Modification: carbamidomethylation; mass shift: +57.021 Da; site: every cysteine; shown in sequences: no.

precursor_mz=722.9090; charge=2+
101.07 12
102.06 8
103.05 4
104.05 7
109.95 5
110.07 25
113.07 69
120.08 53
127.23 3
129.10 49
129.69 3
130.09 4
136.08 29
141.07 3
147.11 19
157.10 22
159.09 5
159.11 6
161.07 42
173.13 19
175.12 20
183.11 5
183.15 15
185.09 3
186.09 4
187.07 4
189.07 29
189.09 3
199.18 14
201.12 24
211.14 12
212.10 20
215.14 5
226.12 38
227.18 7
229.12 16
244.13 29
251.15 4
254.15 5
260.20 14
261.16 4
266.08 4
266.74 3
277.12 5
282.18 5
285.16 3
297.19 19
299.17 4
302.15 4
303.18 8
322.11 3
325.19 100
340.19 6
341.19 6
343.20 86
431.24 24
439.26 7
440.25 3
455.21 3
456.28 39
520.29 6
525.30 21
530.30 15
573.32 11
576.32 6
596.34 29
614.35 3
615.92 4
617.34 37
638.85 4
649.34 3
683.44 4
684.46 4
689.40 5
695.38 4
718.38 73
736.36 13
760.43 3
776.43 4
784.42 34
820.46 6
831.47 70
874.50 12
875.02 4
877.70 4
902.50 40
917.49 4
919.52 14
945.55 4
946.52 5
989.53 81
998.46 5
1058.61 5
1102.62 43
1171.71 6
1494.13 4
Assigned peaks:
- y1, 175.12
- y2, 303.18
- y3, 431.24
- y4, 530.30
- y5, 617.34
- y6, 718.38
- y7, 831.47
- y8, 902.50
- y9, 989.53
- y10, 1102.62
- b1, 157.10
- b2, 244.13
- b3, 343.20
- b4, 456.28
- b6, 614.35
- b2-H2O, 226.12
- b3-H2O, 325.19
- b5-H2O, 525.30
- b6-H2O, 596.34
- a1, 129.10
- internal LS-CO, 173.13
- internal LS-H2O, 183.11
- internal TS, 189.09
- internal LS, 201.12
- internal IT, 215.14
- immonium Q, 101.07
Candidate: (carb)-LSVLSAITSVQQR (confidence 0.90)
Modifications: carbamylation on the N-terminus
Elemental formula: C61H109N19O21
Monoisotopic mass: 1443.8045 Da
Precursor mass error: -0.8 ppm
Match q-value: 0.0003
Neutral mass: 1443.803 Da
Stretches of unproven order: none

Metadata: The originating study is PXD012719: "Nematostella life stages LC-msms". In terms of species, the sample is from Nematostella vectensis. Proteolysis: trypsin. Spectra were recorded on Q Exactive using HCD fragmentation.